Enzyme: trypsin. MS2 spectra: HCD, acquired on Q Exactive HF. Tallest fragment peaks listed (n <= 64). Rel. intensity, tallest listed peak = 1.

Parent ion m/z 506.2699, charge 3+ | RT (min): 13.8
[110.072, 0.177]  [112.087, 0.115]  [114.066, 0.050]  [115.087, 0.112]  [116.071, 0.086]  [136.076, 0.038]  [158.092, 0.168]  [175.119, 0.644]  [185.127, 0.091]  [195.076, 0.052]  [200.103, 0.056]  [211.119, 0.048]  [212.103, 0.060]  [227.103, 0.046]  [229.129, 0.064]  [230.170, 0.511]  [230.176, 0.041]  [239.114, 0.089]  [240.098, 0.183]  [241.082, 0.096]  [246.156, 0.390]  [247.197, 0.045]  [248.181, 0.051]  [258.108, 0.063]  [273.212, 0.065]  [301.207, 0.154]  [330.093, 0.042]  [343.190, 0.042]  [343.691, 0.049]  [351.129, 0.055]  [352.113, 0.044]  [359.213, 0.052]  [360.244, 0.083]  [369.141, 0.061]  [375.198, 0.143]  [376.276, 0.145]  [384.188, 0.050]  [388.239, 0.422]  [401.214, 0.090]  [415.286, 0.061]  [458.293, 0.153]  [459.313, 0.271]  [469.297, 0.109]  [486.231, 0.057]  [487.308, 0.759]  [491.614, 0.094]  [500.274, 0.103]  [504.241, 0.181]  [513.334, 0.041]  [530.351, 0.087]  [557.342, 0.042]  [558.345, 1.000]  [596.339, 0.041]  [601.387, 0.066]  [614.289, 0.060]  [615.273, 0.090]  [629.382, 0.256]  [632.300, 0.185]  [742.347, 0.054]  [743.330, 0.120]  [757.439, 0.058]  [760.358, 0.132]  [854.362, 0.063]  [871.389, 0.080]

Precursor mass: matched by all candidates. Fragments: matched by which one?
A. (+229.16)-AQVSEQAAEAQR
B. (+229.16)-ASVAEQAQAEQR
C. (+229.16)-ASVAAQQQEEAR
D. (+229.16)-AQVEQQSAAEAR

Choice C ((+229.16)-ASVAAQQQEEAR).

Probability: 99%
What each peak is:
  112.09 imm R-NH3
  158.09 y1-NH3
  175.12 y1
  200.10 internal AQ
  229.13 y2-NH3
  230.17 cleaved tag
  240.10 internal QE-H2O
  246.16 y2
  258.11 internal QE
  273.21 a1
  301.21 b1
  360.24 a2
  375.20 y3
  388.24 b2
  459.31 a3
  469.30 b3-H2O
  486.23 y4-H2O
  487.31 b3
  504.24 y4
  530.35 a4
  558.35 b4
  601.39 a5
  614.29 y5-H2O
  615.27 y5-NH3
  629.38 b5
  632.30 y5
  742.35 y6-H2O
  743.33 y6-NH3
  757.44 b6
  760.36 y6
  871.39 y7-NH3